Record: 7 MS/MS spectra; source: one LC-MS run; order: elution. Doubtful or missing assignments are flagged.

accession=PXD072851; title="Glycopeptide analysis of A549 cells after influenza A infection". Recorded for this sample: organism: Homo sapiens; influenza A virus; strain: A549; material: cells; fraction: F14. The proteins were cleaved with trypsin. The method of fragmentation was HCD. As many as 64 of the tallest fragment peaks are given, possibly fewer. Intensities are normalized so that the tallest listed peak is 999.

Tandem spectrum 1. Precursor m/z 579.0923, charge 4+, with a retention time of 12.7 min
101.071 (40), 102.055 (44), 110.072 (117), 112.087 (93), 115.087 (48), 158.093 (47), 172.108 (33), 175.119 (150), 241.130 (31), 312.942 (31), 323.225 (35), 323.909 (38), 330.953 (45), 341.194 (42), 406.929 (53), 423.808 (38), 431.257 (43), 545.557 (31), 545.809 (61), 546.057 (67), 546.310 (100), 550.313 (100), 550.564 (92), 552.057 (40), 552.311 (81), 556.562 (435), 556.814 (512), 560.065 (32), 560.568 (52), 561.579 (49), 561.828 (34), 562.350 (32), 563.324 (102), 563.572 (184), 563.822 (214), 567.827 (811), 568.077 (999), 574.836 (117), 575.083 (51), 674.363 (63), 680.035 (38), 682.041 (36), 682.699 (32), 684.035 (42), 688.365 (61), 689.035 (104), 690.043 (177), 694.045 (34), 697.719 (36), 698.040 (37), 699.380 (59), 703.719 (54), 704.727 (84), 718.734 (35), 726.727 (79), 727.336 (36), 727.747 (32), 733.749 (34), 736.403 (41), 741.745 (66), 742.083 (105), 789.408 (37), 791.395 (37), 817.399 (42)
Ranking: no reliable match

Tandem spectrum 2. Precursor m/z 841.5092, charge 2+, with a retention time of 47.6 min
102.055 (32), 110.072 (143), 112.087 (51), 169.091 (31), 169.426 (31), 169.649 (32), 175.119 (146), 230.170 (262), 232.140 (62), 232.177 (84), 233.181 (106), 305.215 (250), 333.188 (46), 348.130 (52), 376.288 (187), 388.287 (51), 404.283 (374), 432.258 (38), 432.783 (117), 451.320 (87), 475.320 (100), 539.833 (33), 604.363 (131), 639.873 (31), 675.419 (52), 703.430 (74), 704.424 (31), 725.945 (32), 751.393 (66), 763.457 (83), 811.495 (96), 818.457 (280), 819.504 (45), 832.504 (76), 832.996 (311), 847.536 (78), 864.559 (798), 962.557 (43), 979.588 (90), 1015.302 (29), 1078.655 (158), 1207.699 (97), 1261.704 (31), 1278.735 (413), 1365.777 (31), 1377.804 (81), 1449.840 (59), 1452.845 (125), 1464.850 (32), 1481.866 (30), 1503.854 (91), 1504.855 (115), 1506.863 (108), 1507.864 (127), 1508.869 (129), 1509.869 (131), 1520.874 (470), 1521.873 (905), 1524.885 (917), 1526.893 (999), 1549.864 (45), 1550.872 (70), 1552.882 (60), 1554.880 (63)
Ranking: none found

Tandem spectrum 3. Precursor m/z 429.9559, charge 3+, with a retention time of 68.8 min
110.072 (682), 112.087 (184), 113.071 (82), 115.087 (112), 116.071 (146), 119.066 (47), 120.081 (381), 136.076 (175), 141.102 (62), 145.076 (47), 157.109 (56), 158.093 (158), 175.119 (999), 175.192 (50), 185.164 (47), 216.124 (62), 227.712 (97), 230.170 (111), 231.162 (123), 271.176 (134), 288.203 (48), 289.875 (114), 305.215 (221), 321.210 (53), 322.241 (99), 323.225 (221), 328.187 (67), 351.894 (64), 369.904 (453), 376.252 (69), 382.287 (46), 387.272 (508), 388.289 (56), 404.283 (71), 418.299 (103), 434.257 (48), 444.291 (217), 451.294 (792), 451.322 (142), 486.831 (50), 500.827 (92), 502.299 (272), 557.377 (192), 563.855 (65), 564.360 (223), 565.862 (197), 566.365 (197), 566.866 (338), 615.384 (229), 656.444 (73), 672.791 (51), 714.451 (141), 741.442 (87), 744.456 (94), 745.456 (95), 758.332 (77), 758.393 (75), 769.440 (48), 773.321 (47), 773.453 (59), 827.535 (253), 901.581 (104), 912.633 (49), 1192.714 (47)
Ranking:
#1 [TMTpro]-RLIVDVIR	leaning, 75%
Peak identities:
112.087,imm(R-NH3)
157.109,y1-H2O
158.093,y1-NH3
175.119,y1
231.162,b1++
271.176,y2-NH3
288.203,y2
305.215,tag ion
328.187,IVD internal
387.272,y3
451.294,b5++
500.827,b6++
502.299,y4
714.451,y6
827.535,y7
901.581,b5

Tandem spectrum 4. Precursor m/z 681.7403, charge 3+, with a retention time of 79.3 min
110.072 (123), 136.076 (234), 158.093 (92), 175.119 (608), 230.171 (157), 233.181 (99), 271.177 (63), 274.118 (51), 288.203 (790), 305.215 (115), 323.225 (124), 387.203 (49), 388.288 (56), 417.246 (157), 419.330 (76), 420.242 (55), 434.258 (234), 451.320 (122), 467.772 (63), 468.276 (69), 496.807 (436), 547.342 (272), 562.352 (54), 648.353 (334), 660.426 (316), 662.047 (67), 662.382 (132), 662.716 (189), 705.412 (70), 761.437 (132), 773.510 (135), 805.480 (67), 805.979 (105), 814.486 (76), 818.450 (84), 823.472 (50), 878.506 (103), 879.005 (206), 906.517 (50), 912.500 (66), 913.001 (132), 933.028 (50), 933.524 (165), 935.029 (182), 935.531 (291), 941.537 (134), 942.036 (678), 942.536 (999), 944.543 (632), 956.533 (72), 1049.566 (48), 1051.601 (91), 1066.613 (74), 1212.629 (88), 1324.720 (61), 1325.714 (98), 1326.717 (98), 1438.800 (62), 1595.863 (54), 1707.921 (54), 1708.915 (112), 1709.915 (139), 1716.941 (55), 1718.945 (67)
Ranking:
#1 [TMTpro]-ELILYEK[TMTpro]EEIR	fairly confident, 90%
Elemental formula: C81[13C]14H157N17[15N]4O27 | Error: +4.0 ppm | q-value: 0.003
Peak identities:
136.076,imm(Y)
158.093,y1-NH3
175.119,y1
271.177,y2-NH3
288.203,y2
305.215,tag ion
417.246,y3
434.258,b1
547.342,b2
660.426,b3
773.510,b4
805.480,y10++
805.979,y10++ 13C
878.506,b9++
879.005,b9++ 13C

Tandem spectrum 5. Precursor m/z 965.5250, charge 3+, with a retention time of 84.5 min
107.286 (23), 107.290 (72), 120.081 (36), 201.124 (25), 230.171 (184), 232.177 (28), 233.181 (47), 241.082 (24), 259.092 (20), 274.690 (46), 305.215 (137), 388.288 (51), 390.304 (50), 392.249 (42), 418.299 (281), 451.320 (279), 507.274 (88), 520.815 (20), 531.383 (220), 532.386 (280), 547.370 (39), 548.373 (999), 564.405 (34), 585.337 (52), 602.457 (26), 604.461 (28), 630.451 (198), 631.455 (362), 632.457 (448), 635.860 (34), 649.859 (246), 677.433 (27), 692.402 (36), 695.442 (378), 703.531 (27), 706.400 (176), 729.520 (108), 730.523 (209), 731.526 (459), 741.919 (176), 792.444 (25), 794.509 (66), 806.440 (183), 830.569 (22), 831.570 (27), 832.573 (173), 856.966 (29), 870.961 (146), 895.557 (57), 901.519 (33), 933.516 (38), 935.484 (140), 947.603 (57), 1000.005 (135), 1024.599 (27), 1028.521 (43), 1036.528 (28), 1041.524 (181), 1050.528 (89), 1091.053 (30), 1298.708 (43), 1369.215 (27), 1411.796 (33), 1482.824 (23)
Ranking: not identified

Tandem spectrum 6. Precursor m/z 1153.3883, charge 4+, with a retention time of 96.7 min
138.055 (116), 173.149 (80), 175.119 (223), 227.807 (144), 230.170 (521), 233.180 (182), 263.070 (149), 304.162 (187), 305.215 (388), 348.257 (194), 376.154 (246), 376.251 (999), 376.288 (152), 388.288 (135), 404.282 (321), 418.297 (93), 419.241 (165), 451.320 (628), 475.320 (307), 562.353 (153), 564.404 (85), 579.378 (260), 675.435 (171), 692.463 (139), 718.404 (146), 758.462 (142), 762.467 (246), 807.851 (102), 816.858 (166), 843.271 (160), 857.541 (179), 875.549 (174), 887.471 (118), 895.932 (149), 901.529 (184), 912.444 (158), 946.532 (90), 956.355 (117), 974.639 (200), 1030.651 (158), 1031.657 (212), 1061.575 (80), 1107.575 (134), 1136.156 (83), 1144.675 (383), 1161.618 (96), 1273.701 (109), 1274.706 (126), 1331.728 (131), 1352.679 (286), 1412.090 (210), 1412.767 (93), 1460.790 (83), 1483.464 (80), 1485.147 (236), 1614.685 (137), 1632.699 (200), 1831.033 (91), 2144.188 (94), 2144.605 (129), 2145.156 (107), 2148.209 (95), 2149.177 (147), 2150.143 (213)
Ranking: unknown

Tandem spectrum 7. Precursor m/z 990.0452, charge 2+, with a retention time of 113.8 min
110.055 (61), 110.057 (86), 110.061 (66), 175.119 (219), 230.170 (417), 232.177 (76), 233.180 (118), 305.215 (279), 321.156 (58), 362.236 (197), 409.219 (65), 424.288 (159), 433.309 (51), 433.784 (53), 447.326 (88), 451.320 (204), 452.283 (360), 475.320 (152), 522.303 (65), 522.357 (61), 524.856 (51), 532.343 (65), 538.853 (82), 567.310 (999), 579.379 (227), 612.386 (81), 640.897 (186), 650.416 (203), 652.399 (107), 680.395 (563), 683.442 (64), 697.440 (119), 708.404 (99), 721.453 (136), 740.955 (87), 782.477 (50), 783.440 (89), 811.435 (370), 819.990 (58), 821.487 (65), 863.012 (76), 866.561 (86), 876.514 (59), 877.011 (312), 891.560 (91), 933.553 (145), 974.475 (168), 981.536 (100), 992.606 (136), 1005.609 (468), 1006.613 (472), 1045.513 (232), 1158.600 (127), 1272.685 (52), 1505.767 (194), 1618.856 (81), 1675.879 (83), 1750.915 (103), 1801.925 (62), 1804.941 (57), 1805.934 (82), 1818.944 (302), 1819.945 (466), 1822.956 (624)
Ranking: no reliable match